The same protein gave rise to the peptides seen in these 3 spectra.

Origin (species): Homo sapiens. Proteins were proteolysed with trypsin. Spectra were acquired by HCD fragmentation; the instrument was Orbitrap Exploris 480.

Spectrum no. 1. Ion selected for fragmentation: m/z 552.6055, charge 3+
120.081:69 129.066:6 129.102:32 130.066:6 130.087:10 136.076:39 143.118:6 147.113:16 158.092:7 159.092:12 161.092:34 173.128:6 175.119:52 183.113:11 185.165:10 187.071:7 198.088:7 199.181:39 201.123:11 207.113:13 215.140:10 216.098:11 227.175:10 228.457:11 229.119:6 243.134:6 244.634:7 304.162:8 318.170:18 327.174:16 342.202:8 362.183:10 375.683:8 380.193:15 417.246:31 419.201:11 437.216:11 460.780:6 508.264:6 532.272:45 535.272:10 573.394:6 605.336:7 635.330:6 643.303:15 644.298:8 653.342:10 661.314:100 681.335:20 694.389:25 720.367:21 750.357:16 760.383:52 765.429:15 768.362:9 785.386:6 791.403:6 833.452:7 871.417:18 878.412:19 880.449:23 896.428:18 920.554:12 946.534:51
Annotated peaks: {"y1": 175.119, "y2": 304.162, "y3": 417.246, "y4": 532.272, "y5": 661.314, "y6": 760.383, "b2": 243.134, "b3": 380.193, "b4": 437.216, "b6": 681.335, "b7": 768.362, "b8": 896.428, "y1-17": 158.092, "y5-18": 643.303, "y7-17": 871.417, "b3-18": 362.183, "b4-18": 419.201, "b7-18": 750.357, "b7-18(2+)": 375.683, "b8-18": 878.412, "a2": 215.140, "a6": 653.342, "internal SQ-18": 198.088, "internal VE-28": 201.123, "internal SQ": 216.098, "internal VE": 229.119, "immonium F": 120.081}
Possible sequences:
1. ELHGPFSQVEDLER	high

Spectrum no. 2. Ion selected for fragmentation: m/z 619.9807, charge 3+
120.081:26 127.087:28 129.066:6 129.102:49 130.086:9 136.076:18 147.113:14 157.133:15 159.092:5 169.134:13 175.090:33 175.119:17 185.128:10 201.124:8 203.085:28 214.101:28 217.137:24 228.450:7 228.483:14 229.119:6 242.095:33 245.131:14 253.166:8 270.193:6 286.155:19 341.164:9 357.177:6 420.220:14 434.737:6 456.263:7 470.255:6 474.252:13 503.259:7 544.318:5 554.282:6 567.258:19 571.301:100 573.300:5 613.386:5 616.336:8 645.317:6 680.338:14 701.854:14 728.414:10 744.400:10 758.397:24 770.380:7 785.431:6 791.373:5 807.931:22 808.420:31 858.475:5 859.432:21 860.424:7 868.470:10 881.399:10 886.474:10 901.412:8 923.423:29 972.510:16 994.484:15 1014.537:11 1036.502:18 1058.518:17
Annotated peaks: {"y1": 175.119, "y4": 474.252, "y5": 571.301, "y5(2+)": 286.155, "y9": 901.412, "b2": 270.193, "b5": 613.386, "b6": 728.414, "b7": 785.431, "b8": 886.474, "b10": 1014.537, "b2-17": 253.166, "b2-17(2+)": 127.087, "b8-18": 868.470, "b8-18(2+)": 434.737, "b9-18(2+)": 470.255, "immonium F": 120.081}
Possible sequences:
1. LRPFVDGTAGASDPPCVR	high

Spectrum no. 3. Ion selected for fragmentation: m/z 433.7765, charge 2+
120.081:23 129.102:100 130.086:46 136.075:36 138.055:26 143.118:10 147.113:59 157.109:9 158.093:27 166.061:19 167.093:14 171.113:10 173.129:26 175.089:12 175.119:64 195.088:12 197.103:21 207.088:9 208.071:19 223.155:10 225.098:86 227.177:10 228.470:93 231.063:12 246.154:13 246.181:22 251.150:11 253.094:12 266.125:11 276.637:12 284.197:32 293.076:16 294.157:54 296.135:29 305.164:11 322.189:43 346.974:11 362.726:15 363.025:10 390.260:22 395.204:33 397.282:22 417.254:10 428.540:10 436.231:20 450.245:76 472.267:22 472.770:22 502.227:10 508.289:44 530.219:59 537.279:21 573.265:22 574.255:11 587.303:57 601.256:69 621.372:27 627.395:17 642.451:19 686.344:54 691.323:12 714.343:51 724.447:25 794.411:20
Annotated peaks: {"y1": 147.113, "y2": 246.181, "y6": 642.451, "y7(2+)": 390.260, "b2": 225.098, "b3": 296.135, "b4": 395.204, "b5": 508.289, "b6": 621.372, "y1-18": 129.102, "y1-17": 130.086, "b2-18": 207.088, "a2": 197.103, "internal AVL": 284.197, "internal AVLL": 397.282}
Possible sequences:
1. SHAVLLVK	high

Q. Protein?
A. Kinesin-like protein KIF22 (KIF22, Q14807).

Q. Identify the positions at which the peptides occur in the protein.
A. LRPFVDGTAGASDPPCVR (50-67), SHAVLLVK (246-253), ELHGPFSQVEDLER (623-636).

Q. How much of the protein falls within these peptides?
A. 40 of 665 residues; coverage 6%.